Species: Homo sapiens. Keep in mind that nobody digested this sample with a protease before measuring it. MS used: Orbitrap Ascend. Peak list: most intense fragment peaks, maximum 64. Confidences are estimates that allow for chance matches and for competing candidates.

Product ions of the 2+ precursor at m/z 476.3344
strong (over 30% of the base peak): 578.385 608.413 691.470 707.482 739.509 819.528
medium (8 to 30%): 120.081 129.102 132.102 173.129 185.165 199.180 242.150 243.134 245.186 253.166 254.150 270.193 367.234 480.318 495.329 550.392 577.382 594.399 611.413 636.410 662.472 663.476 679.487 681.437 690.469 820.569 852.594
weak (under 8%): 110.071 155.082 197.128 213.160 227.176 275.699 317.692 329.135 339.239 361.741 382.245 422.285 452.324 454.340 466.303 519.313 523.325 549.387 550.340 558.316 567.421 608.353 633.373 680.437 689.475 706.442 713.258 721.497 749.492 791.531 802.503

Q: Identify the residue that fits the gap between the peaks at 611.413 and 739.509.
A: A residue mass of 128.095, that of lysine (K), matches the observed gap of 128.096.

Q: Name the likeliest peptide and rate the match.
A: VLKPGVLLI (99%)

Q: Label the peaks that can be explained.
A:
b(7) 707.482
y(7) 739.509
b(8) 820.569
b(5) 495.329
y(1) 132.102
a(2) 185.165
internal-PGVL 367.234
b(6) 594.399
y(8) 852.594
y(6) 611.413
y(2) 245.186
internal-PGVLL 480.318
internal-PGV 254.150
a(7) 679.487
b(2) 213.160
y(2)-H2O 227.176
b(7)-H2O 689.475
internal-KPGV 382.245
internal-LKP 339.239
y(7)-NH3++ 361.741

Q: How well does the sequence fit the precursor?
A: Taking 476.3337 as the calculated m/z, the error equals +1.5 ppm.

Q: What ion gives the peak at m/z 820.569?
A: Peak at m/z 820.569, assigned b(8): the first 8 residues (VLKPGVLL), charge 1+.

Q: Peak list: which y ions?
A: y1, y2, y6, y7 and y8.